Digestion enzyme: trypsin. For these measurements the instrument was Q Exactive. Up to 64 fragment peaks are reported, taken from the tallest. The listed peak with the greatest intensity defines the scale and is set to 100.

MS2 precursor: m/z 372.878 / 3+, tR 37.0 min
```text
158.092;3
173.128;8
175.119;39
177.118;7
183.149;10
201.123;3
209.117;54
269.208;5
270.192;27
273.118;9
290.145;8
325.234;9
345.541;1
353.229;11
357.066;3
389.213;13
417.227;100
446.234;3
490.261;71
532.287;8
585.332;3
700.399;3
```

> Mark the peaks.
m/z 175.12: y1+
m/z 290.15: y2+
m/z 389.21: y3+
m/z 490.26: y4+
m/z 700.40: y6+
m/z 270.19: b2+
m/z 417.23: b3+
m/z 209.12: b3++
m/z 158.09: y1-NH3+
m/z 273.12: y2-NH3+
m/z 585.33: y5-H2O+
m/z 353.23: b3-CH4SO+
m/z 173.13: TV-CO internal
m/z 201.12: TV internal

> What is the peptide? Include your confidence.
{"RLM[+15.9949]PLTVDR": 0.99}

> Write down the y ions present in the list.
y1, y2, y3, y4 and y6.

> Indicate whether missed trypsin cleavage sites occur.
Cleavage was missed after R1, for a total of 1.